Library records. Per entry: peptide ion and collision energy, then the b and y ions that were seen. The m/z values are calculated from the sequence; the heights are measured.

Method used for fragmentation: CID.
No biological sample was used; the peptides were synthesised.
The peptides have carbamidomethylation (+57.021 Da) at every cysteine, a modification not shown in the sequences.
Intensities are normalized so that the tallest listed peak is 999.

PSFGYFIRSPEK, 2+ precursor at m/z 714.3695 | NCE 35
276.1554; 16 y(2)
332.1605; 43 b(3)
373.2082; 114 y(3)
389.1819; 57 b(4)
438.7505; 7 y(7)++
460.2402; 194 y(4)
484.7531; 22 b(8)++
520.2822; 32 y(8)++
528.2691; 14 b(9)++
548.7929; 98 y(9)++
552.2453; 120 b(5)
576.7955; 24 b(10)++
616.3413; 515 y(5)
622.3271; 999 y(10)++
641.3168; 202 b(11)++
665.8431; 393 y(11)++
699.3137; 237 b(6)
729.4254; 378 y(6)
812.3978; 109 b(7)
876.4938; 779 y(7)
968.4988; 404 b(8)
1039.5571; 311 y(8)
1055.5309; 263 b(9)
1096.5786; 483 y(9)
1152.5836; 7 b(10)
1243.6470; 198 y(10)
1281.6262; 244 b(11)
1330.6790; 100 y(11)

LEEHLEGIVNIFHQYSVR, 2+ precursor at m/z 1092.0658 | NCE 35
361.2194; 95 y(3)
372.1765; 12 b(3)
509.2354; 102 b(4)
524.2827; 160 y(4)
582.3015; 20 y(9)++
622.3195; 255 b(5)
624.3351; 6 b(11)++
631.8356; 16 y(10)++
652.3413; 202 y(5)
688.3777; 25 y(11)++
751.3621; 384 b(6)
766.3988; 16 b(13)++
781.4097; 67 y(13)++
789.4002; 482 y(6)
808.3835; 246 b(7)
830.4281; 24 b(14)++
837.9517; 72 y(14)++
906.4812; 476 y(15)++
911.9598; 49 b(15)++
921.4677; 676 b(8)
936.4686; 916 y(7)
955.4758; 49 b(16)++
971.0025; 496 y(16)++
1020.5360; 475 b(9)
1035.5238; 125 y(17)++
1049.5527; 320 y(8)
1134.5790; 177 b(10)
1163.5956; 874 y(9)
1247.6631; 511 b(11)
1262.6641; 893 y(10)
1375.7480; 171 y(11)
1394.7314; 309 b(12)
1432.7695; 999 y(12)
1531.7904; 238 b(13)
1561.8121; 792 y(13)
1659.8489; 169 b(14)
1674.8962; 199 y(14)
1811.9551; 8 y(15)
1822.9122; 66 b(15)

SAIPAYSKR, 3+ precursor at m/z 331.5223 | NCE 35
159.0764; 155 b(2)
175.1190; 16 y(1)
195.6266; 1 y(3)++
272.1605; 82 b(3)
277.1583; 4 y(4)++
303.2139; 4 y(2)
361.2032; 683 y(6)++
369.2133; 3 b(4)
390.2459; 8 y(3)
417.7452; 999 y(7)++
440.2504; 8 b(5)
453.2638; 95 y(8)++
553.3093; 8 y(4)
603.3137; 1 b(6)
624.3464; 4 y(5)
721.3992; 1 y(6)

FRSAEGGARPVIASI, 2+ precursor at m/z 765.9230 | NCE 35
219.1339; 12 y(2)
290.1711; 11 y(3)
304.1768; 140 b(2)
353.1694; 29 b(7)++
378.2423; 1 y(7)++
388.6879; 4 b(8)++
391.2088; 39 b(3)
403.2551; 15 y(4)
442.2716; 3 y(9)++
462.2459; 76 b(4)
466.7385; 184 b(9)++
502.3235; 7 y(5)
515.2649; 20 b(10)++
535.3036; 11 y(11)++
564.7991; 88 b(11)++
591.2885; 641 b(5)
599.3763; 180 y(6)
614.3383; 12 y(13)++
621.3411; 77 b(12)++
648.3100; 123 b(6)
656.8597; 280 b(13)++
692.3888; 136 y(14)++
700.3757; 467 b(14)++
705.3315; 60 b(7)
755.4774; 38 y(7)
776.3686; 76 b(8)
826.5145; 40 y(8)
883.5359; 94 y(9)
932.4697; 167 b(9)
940.5574; 999 y(10)
1029.5225; 12 b(10)
1069.6000; 144 y(11)
1128.5908; 5 b(11)
1140.6372; 177 y(12)
1227.6692; 560 y(13)
1241.6749; 3 b(12)
1312.7120; 1 b(13)
1383.7703; 9 y(14)
1399.7440; 1 b(14)

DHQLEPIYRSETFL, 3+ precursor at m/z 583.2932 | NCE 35
191.0795; 1 b(3)++
247.6215; 2 b(4)++
253.0931; 7 b(2)
279.1703; 41 y(2)
312.1428; 6 b(5)++
360.6692; 17 b(6)++
380.2180; 22 y(3)
381.1517; 11 b(3)
417.2112; 41 b(7)++
458.2322; 19 y(7)++
494.2358; 12 b(4)
509.2606; 19 y(4)
514.7742; 6 y(8)++
563.3006; 104 y(9)++
576.7935; 61 b(9)++
596.2926; 15 y(5)
620.3094; 9 b(10)++
623.2784; 58 b(5)
627.8219; 13 y(10)++
684.8307; 67 b(11)++
720.3311; 9 b(6)
735.3546; 312 b(12)++
748.3932; 5 y(12)++
752.3937; 33 y(6)
808.8888; 999 b(13)++
816.9227; 2 y(13)++
833.4152; 12 b(7)
915.4570; 37 y(7)
996.4785; 1 b(8)
1028.5411; 1 y(8)
1125.5939; 4 y(9)

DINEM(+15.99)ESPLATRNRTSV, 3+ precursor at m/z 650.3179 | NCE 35
205.1183; 1 y(2)
229.1183; 51 b(2)
306.1660; 1 y(3)
343.1612; 38 b(3)
366.7092; 9 y(6)++
417.2330; 14 y(7)++
452.7516; 22 y(8)++
462.2671; 3 y(4)
472.2038; 51 b(4)
509.2936; 6 y(9)++
557.8200; 97 y(10)++
576.3100; 14 y(5)
601.3360; 279 y(11)++
619.2392; 51 b(5)
665.8573; 257 y(12)++
687.3219; 1 b(12)++
732.4111; 3 y(6)
739.3750; 423 y(13)++
744.3434; 3 b(13)++
748.2818; 26 b(6)
803.8963; 221 y(14)++
835.3138; 9 b(7)
860.9178; 999 y(15)++
872.9178; 4 b(15)++
916.4338; 15 b(16)++
917.4598; 7 y(16)++
932.3666; 2 b(8)
1017.5800; 1 y(9)
1045.4507; 3 b(9)
1116.4878; 3 b(10)
1217.5354; 2 b(11)
1373.6366; 1 b(12)